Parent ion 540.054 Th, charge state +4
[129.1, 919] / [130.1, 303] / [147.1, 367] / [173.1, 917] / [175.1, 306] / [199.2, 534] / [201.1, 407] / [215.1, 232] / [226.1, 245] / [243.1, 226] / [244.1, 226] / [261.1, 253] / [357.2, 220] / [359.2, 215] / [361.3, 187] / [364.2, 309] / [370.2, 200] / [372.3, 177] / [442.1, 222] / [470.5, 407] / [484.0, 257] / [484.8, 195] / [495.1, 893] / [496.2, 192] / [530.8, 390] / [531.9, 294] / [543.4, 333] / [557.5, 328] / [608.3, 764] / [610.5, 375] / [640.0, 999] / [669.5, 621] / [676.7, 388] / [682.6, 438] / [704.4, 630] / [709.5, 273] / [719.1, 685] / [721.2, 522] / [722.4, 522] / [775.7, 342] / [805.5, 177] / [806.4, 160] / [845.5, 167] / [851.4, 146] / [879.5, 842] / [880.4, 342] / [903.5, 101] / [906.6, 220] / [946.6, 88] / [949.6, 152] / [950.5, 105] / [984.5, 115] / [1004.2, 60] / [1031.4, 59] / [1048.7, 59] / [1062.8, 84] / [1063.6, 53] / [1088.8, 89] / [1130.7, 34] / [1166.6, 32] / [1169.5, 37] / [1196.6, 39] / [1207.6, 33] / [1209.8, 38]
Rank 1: KFLVHNVKELEVLLMCNK
Confidence: 99%
Calculated monoisotopic mass: 2156.1850 Da | Protein: Large ribosomal subunit protein eL32 (Rpl32, P62911) | Position in protein: 76-93
Fragment annotation: {"y1": 147.1, "y2": 261.1, "y3": 364.2, "y4": 495.1, "y5": 608.3, "y6": 721.2, "y14 3+": 557.5, "b6 2+": 370.2, "b8 2+": 484.0, "b11 2+": 669.5, "b12 2+": 719.1, "b13 2+": 775.7, "y1-H2O": 129.1, "y2-H2O": 243.1, "b3-NH3": 372.3, "b6-NH3": 722.4, "a3 or y6 2+": 361.3, "y4 iso1": 496.2}

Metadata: The sample was obtained from Mus musculus. Sample details: strain: TX1072 female embryonic stem cell line or derived clone; material: embryonic stem cell nuclear extract; extract: anti-FLAG immunoprecipitation, on-bead digest. Proteins were digested with trypsin. MS instrument: Orbitrap Fusion | fragmentation: HCD. Fragment m/z values are accurate only to about 0.5.